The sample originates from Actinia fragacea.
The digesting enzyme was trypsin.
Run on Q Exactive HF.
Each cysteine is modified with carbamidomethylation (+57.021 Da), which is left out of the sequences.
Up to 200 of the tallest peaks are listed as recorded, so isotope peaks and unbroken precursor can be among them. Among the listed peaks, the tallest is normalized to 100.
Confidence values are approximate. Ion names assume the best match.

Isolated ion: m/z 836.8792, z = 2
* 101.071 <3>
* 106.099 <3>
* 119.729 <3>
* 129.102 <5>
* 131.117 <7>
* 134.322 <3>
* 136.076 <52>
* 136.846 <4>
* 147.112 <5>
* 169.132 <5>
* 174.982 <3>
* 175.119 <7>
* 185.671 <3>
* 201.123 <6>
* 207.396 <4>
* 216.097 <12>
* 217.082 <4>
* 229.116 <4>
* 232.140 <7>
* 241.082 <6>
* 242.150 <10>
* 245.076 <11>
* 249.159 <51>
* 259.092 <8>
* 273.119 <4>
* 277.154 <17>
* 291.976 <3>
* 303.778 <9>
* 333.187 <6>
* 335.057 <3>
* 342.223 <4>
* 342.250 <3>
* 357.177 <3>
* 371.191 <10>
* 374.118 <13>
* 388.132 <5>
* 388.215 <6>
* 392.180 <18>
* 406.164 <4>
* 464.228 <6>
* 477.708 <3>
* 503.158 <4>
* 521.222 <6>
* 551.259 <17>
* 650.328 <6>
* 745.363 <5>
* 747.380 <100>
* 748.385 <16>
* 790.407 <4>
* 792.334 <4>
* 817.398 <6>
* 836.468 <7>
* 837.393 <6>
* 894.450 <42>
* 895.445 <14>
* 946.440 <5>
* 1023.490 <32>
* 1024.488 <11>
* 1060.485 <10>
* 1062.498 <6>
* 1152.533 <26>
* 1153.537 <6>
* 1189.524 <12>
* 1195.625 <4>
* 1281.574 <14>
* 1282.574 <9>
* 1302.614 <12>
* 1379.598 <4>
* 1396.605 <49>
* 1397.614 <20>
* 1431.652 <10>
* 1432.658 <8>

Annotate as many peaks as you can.
175.119 y1 +R, 232.140 y2 +G, 333.187 y3 +T, 464.228 y4 +M, 551.259 y5 +S, 650.328 y6 +V, 747.380 y7 +P, 894.450 y8 +F, 1023.490 y9 +E, 1152.533 y10 +E, 1281.574 y11 +E, 1396.605 y12 +D, 277.154 b2 +YL, 392.180 b3 +D, 521.222 b4 +E, 249.159 a2, 201.123 int. LD-CO, 217.082 int. DE-CO, 229.116 int. LD, 241.082 int. EE-H2O, 245.076 int. DE, 259.092 int. EE, 374.118 int. DEE, 388.132 int. EEE, 503.158 int. DEEE, 136.076 Imm-Y, 748.385 y7 isotope, 895.445 y8 isotope, 1024.488 y9 isotope, 1153.537 y10 isotope, 1282.574 y11 isotope, 1397.614 y12 isotope

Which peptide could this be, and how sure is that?
YLDEEEFPVSMTGR
How sure: 0.99
Also possible: none found

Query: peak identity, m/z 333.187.
Assignment for m/z 333.187: y3, i.e. the last 3 residues (TGR), charge 1+.